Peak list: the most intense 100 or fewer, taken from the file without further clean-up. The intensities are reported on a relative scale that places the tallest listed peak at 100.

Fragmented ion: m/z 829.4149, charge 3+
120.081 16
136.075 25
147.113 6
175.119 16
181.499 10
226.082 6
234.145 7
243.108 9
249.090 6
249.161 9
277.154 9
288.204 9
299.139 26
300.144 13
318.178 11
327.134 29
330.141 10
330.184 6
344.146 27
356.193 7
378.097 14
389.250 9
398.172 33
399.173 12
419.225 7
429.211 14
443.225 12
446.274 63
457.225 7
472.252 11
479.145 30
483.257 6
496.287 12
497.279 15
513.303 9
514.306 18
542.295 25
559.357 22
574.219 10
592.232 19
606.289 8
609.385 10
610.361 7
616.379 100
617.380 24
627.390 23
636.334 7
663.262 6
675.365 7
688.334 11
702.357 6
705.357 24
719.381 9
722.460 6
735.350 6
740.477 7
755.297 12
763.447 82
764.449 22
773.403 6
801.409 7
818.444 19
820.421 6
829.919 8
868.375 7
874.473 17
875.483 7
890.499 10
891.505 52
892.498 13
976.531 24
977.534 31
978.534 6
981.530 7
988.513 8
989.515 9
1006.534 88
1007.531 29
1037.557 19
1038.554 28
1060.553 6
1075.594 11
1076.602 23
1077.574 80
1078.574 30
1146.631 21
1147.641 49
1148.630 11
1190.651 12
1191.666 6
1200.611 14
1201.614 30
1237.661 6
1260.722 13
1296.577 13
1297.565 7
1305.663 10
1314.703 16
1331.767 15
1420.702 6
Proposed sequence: VSNQLYLTM(+15.99)DDLADQFGIGTLR, probability 0.99
Modifications: oxidation on M9 | Precursor mass error: +2.8 ppm | Explained intensity: 56% | Backbone bonds with an ion: 16 of 21
Annotated peaks: 120.081 (immonium F), 136.075 (immonium Y), 175.119 (y1), 243.108 (int(NQ)), 249.090 (int(TM(+15.99))), 249.161 (int(LY-CO)), 277.154 (int(LY)), 288.204 (y2), 330.141 (int(SNQ)), 344.146 (int(DDL)), 356.193 (int(NQL)), 378.097 (int(M(+15.99)DD)), 389.250 (y3), 429.211 (b4), 443.225 (int(SNQL)), 446.274 (y4), 479.145 (int(TM(+15.99)DD)), 542.295 (b5), 559.357 (y5), 616.379 (y6), 617.380 (y6 isotope), 688.334 (b6-NH3), 705.357 (b6), 763.447 (y7), 764.449 (y7 isotope), 801.409 (b7-NH3), 818.444 (b7), 874.473 (y8-NH3), 875.483 (y8-NH3 isotope), 891.505 (y8), 988.513 (y9-H2O), 989.515 (y9-NH3), 1006.534 (y9), 1007.531 (y9 isotope), 1060.553 (y10-NH3), 1077.574 (y10), 1078.574 (y10 isotope), 1190.651 (y11), 1296.577 (b11), 1420.702 (y13)

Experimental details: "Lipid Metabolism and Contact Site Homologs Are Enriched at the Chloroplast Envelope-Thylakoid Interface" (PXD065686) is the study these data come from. The origin of the sample is Lathyrus oleraceus. Sample details: material: chloroplast membrane fraction; extract: sucrose gradient membrane fraction, in-gel tryptic digest. Protein digestion was performed with trypsin. Measured on Orbitrap Eclipse.